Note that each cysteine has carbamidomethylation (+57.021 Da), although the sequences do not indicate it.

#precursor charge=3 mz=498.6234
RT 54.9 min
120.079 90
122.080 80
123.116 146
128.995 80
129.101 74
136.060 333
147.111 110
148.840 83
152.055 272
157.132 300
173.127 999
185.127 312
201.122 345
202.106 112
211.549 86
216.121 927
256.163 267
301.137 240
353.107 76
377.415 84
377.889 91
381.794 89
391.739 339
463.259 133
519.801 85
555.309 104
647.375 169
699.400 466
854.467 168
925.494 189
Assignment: SLALAIAAEHKLEK (fairly confident, 90%)
Modified residues: none; Calculated mass: 1492.8613 Da; Error: -8.7 ppm; Share of listed intensity explained: 39%; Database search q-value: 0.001; Protein match: Sperm equatorial segment protein 1 (SPESP1, Q32KL7); Residues: 257-270
Fragment ions:
129.101	y1-H2O
147.111	y1
173.127	a2
201.122	b2
256.163	internal ALA
463.259	y8++
519.801	y9++
555.309	y10++
647.375	y12++
854.467	y7
925.494	y8

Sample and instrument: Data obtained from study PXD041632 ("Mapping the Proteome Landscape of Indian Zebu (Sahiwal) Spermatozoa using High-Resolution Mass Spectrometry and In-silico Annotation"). Source species: Bos taurus. Sample details: strain: Sahiwal; material: spermatozoa. Digestion: trypsin. What were the spectra measured on? maXis.